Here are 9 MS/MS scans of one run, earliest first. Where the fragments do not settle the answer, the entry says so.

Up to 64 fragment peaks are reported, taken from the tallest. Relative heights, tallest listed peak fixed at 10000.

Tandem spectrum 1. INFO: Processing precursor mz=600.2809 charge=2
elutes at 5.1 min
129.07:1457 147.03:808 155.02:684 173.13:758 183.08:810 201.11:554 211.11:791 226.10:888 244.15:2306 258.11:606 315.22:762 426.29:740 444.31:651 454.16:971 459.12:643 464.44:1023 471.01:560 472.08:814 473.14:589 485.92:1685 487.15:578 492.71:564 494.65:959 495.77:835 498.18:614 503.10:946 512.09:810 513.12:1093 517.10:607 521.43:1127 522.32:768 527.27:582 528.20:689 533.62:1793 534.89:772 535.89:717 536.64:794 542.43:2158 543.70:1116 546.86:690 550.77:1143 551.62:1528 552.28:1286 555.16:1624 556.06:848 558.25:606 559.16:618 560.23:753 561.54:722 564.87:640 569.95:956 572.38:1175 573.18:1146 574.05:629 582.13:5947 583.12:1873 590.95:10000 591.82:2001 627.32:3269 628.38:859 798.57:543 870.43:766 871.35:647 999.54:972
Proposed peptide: Q[+0.9840]AENEPQSAPK, very strong, 99%
Intensity explained: 35% | Bonds covered: 7 of 10 | Taxon: Homo sapiens
Interpreted peaks: 129.07 (y1-H2O), 147.03 (y1), 173.13 (a2), 183.08 (b2-H2O), 201.11 (b2), 226.10 (y2-H2O), 244.15 (y2), 315.22 (y3), 426.29 (b4-H2O), 444.31 (b4), 555.16 (b5-H2O), 590.95 (p-H2O²⁺), 627.32 (y6), 628.38 (y6 M+1), 870.43 (y8), 999.54 (y9)

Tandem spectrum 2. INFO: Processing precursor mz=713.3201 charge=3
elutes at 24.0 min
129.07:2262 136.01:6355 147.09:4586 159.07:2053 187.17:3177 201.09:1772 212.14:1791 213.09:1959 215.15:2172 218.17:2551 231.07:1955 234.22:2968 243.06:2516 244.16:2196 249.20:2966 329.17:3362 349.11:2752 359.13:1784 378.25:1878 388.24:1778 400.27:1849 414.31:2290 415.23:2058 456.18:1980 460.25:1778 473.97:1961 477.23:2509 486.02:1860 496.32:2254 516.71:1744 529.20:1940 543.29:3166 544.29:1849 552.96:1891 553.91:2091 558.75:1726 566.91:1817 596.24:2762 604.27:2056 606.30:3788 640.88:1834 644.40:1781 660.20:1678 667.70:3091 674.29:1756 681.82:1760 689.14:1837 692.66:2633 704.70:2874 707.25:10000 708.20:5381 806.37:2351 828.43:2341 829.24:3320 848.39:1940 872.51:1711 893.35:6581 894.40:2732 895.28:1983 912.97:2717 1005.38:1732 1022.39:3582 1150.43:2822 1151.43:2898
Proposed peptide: VDNALQSGN[+0.9840]SQESVTEQDSK selected as M+1, weak, 40%; alternatively VDNALQ[+0.9840]SGNSQ[+0.9840]ESVTEQDSK, very weak, 10%; alternatively VDNALQ[+0.9840]SGN[+0.9840]SQESVTEQDSK, very weak, 10%; alternatively VDNALQSGN[+0.9840]SQ[+0.9840]ESVTEQDSK, very weak, 10%
Interpreted peaks, taking the likeliest candidate: 129.07 (y1-H2O), 147.09 (y1), 187.17 (a2), 215.15 (b2), 234.22 (y2), 329.17 (b3), 349.11 (y3), 400.27 (b4), 477.23 (y4), 566.91 (y10-H2O²⁺), 606.30 (y5), 707.25 (y6), 708.20 (y6 M+1), 806.37 (y7), 893.35 (y8), 894.40 (y8 M+1), 1005.38 (y9-NH3), 1022.39 (y9), 1150.43 (y10)

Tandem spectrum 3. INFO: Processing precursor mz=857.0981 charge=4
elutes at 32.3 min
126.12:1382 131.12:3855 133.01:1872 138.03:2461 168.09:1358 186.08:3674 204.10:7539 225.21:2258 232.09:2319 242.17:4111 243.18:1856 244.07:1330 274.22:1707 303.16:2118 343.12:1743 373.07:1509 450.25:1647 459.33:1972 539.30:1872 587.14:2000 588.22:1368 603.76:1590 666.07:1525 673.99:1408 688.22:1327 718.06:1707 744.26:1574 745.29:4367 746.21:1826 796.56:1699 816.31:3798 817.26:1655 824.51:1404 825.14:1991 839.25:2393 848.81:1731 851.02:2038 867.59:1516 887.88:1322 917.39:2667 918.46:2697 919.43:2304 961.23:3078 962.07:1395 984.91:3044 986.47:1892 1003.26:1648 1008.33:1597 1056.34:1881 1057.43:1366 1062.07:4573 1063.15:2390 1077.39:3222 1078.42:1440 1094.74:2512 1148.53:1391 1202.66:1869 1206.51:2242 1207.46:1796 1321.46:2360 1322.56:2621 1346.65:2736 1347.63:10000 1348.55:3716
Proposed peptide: IQC[+57.0215]AAGYEQSEHNVC[+57.0215]QDIDEC[+57.0215]TAGTHN[+0.9840]C[+57.0215]R selected as M+1, strong, 85%
Intensity explained: 41% | Bonds covered: 18 of 28 | Taxon: Homo sapiens
Interpreted peaks: 168.09 (y2²⁺), 242.17 (b2), 450.25 (y3), 459.33 (y8²⁺), 539.30 (y9²⁺), 587.14 (y4), 603.76 (y10²⁺), 688.22 (y5), 718.06 (y12²⁺), 745.29 (y6), 746.21 (y6 M+1), 816.31 (y7), 817.26 (y7 M+1), 839.25 (y14²⁺), 887.88 (y22³⁺), 917.39 (y8), 961.23 (y24³⁺), 984.91 (y25³⁺), 1062.07 (y27³⁺), 1077.39 (y9), 1078.42 (y9 M+1), 1094.74 (y18²⁺), 1202.66 (y20²⁺), 1206.51 (y10), 1207.46 (y10 M+1), 1321.46 (y11)

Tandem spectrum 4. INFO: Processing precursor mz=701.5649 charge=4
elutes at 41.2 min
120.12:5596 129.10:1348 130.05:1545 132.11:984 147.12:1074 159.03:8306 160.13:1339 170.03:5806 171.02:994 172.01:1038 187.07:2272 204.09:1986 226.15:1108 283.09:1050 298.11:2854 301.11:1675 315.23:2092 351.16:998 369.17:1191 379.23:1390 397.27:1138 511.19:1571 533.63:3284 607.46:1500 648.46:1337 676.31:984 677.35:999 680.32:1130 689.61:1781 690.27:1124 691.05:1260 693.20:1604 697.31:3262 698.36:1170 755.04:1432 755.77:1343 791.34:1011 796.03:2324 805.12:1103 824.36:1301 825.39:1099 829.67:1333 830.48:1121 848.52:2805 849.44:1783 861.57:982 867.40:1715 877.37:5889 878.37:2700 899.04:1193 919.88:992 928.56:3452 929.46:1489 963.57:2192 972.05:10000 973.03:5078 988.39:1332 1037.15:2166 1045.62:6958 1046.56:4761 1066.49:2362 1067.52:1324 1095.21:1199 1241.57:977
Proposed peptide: WQQ[+0.9840]GNVFSC[+57.0215]SVMHEALHNHYTQ[+0.9840]K, weak, 40%; alternatively WQQGN[+0.9840]VFSC[+57.0215]SVMHEALHNHYTQ[+0.9840]K, very weak, 25%; alternatively WQQ[+0.9840]GNVFSC[+57.0215]SVMHEALHN[+0.9840]HYTQK, very weak, 20%; alternatively WQQGN[+0.9840]VFSC[+57.0215]SVMHEALHN[+0.9840]HYTQK, very weak, 10%
Interpreted peaks, taking the likeliest candidate: 120.12 (F immonium), 129.10 (y1-H2O), 130.05 (y1-NH3), 147.12 (y1), 159.03 (W immonium), 298.11 (b2-NH3), 315.23 (b2), 677.35 (y5), 690.27 (y11²⁺), 755.77 (y12²⁺ or b19³⁺), 791.34 (y6), 805.12 (y13²⁺), 848.52 (y14²⁺), 861.57 (b7), 928.56 (y7 or y15²⁺), 972.05 (y16²⁺), 1045.62 (y17²⁺), 1095.21 (y18²⁺), 1241.57 (y10)

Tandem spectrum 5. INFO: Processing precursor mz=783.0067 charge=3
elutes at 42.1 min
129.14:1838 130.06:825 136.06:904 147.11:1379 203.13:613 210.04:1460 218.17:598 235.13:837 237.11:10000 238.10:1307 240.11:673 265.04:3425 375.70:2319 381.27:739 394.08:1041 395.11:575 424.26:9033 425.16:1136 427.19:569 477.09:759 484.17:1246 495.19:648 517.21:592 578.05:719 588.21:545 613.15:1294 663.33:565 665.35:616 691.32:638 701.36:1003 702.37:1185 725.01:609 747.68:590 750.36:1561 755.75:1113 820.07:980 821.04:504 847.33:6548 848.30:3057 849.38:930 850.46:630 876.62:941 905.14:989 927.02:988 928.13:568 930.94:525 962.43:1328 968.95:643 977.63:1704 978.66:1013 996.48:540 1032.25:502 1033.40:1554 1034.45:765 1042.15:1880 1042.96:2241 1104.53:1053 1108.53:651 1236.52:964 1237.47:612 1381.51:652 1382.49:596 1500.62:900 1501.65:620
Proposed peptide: TYETTLEKCCAAADPHECYAK, very strong, 99%
Intensity explained: 71% | Bonds covered: 18 of 20 | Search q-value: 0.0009 | Taxon: Homo sapiens
Interpreted peaks: 129.14 (y1-H2O), 136.06 (Y immonium), 147.11 (y1), 218.17 (y2), 237.11 (a2), 265.04 (b2), 375.70 (y6²⁺), 381.27 (y3), 394.08 (b3), 424.26 (y7²⁺), 477.09 (b4-H2O), 484.17 (y4), 495.19 (b4), 517.21 (y9²⁺), 588.21 (y11²⁺), 613.15 (y5), 750.36 (y6), 755.75 (y14²⁺), 820.07 (y15²⁺), 847.33 (y7), 848.30 (y7 M+1), 876.62 (y16²⁺), 927.02 (y17²⁺), 962.43 (y8), 977.63 (y18²⁺), 1033.40 (y9), 1034.45 (y9 M+1), 1042.15 (y19²⁺), 1104.53 (y10), 1381.51 (y13), 1382.49 (y13 M+1), 1500.62 (b14), 1501.65 (b14 M+1)

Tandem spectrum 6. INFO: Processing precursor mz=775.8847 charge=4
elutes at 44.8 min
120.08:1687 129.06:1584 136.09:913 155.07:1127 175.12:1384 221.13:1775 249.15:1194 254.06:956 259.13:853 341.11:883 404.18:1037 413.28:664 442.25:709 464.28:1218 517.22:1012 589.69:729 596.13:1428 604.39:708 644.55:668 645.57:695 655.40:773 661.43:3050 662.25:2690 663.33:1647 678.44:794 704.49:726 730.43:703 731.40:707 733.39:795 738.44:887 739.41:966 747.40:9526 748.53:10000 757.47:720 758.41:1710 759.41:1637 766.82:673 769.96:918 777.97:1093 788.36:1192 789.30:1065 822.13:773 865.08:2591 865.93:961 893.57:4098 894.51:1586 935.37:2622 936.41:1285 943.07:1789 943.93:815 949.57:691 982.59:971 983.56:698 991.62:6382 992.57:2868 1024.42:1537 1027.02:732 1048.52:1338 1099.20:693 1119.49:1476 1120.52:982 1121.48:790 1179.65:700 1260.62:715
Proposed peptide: KLSENTDFLAPGVSSFTDSNQ[+0.9840]QESITKR, weak, 45%; alternatively KLSENTDFLAPGVSSFTDSNQQ[+0.9840]ESITKR, very weak, 25%; alternatively KLSENTDFLAPGVSSFTDSN[+0.9840]QQESITKR, very weak, 25%
Taxon: Homo sapiens
Interpreted peaks, taking the likeliest candidate: 120.08 (F immonium), 175.12 (y1), 259.13 (y4²⁺), 404.18 (y3), 517.22 (y4), 604.39 (y5), 661.43 (y18³⁺), 704.49 (y12²⁺), 730.43 (b14²⁺), 733.39 (y6), 777.97 (y13²⁺), 788.36 (b7), 865.08 (y15²⁺), 935.37 (b8), 936.41 (b8 M+1), 943.07 (y17²⁺), 982.59 (y18-H2O²⁺), 991.62 (y18²⁺), 1027.02 (y19²⁺), 1048.52 (b9), 1119.49 (b10)

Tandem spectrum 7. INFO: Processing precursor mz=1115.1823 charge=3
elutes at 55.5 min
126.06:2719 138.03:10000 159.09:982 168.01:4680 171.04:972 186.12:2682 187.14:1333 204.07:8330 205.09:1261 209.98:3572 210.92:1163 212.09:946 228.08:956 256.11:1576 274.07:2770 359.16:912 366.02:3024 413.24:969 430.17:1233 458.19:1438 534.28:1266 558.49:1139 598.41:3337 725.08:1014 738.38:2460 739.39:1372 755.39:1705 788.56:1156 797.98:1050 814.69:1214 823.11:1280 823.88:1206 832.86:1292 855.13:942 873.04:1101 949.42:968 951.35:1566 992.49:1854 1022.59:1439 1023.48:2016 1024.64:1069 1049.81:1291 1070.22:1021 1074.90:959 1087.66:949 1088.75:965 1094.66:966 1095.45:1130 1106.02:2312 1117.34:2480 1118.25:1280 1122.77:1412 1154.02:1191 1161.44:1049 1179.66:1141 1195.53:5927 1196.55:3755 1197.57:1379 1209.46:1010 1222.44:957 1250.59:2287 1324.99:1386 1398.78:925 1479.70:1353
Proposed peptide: SAVQGPPERDLCGCYSVSSVLPGCAEPWNHGK, strong, 90%
Intensity explained: 28% | Bonds covered: 6 of 31 | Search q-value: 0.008 | Taxon: Homo sapiens
Interpreted peaks: 186.12 (y2-H2O), 204.07 (y2), 228.08 (y4²⁺), 598.41 (y11²⁺), 738.38 (y6), 739.39 (y6 M+1), 873.04 (b17-H2O²⁺), 1074.90 (b21²⁺), 1154.02 (y22²⁺), 1195.53 (y11), 1196.55 (y11 M+1), 1479.70 (y28²⁺)

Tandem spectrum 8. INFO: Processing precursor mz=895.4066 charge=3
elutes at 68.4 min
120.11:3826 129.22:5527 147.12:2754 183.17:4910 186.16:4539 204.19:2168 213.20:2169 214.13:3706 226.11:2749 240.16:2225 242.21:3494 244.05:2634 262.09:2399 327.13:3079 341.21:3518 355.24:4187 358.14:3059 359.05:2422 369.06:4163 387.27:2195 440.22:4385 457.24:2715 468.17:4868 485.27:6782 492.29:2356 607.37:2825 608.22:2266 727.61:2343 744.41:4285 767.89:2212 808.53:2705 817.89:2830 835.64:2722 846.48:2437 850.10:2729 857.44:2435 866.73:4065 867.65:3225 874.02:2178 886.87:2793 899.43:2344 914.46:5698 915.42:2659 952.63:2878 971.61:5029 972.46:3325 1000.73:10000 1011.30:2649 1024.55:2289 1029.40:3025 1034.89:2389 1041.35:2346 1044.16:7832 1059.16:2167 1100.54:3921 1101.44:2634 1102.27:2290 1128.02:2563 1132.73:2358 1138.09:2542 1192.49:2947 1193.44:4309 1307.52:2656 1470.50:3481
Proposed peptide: N[+0.9840]GVNVISGPIFDYDYDGLHDTEDK, strong, 85%; alternatively NGVN[+0.9840]VISGPIFDYDYDGLHDTEDK, very weak, 10%
Intensity explained: 41% | Bonds covered: 15 of 23 | Taxon: Homo sapiens
Interpreted peaks, taking the likeliest candidate: 120.11 (F immonium), 129.22 (y1-H2O), 147.12 (y1), 244.05 (a3 or y2-H2O), 262.09 (y2), 457.24 (a5), 485.27 (b5), 492.29 (y4), 607.37 (y5), 744.41 (y6), 857.44 (y7), 866.73 (y14²⁺), 914.46 (y8), 915.42 (y8 M+1), 952.63 (b10), 1000.73 (y17²⁺), 1029.40 (y9), 1044.16 (y18²⁺), 1100.54 (y19²⁺), 1192.49 (y10), 1307.52 (y11), 1470.50 (y12)

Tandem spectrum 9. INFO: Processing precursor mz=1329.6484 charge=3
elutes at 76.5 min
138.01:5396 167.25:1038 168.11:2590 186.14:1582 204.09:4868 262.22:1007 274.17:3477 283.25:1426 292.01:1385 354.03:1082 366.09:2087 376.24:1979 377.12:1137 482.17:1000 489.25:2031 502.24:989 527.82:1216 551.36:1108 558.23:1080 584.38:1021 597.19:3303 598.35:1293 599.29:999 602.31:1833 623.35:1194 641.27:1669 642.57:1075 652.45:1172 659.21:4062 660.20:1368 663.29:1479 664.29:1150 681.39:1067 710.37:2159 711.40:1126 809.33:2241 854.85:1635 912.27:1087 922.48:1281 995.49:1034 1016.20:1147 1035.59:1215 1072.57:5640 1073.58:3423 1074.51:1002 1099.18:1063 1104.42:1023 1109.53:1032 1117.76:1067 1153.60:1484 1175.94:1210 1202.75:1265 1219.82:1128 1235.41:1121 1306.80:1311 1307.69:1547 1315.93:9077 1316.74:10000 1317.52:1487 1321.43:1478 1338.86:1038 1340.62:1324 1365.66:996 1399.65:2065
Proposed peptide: SSGTGQ[+0.9840]GTPFSYSVPGQANEIVLLEAGHEPMELLINDK, weak, 50%
Interpreted peaks: 204.09 (a3), 262.22 (y2), 376.24 (y3), 489.25 (y4), 502.24 (b6-NH3), 558.23 (b7-H2O), 584.38 (y5-H2O), 602.31 (y5), 659.21 (b8-H2O), 660.20 (b8-H2O M+1), 1072.57 (y9), 1073.58 (y9 M+1), 1104.42 (y30³⁺), 1306.80 (y24-H2O²⁺), 1315.93 (y24²⁺), 1338.86 (y11), 1340.62 (b14-NH3), 1365.66 (y25²⁺)

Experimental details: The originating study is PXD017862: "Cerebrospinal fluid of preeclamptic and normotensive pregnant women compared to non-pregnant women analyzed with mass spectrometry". Source organism: Homo sapiens. The study asks whether pregnancy-related proteins in cerebrospinal fluid are associated with preeclampsia. CSF collected at spinal anesthesia from preeclamptic women, normotensive pregnant women and non-pregnant women was compared by label-free proteomics. Recorded for this sample: material: cerebrospinal fluid; clinical group: non-pregnant. The enzyme used for digestion was trypsin. Instrument used: Orbitrap Fusion Lumos. Fragmentation used: HCD. Fragment tolerance: 0.5 m/z.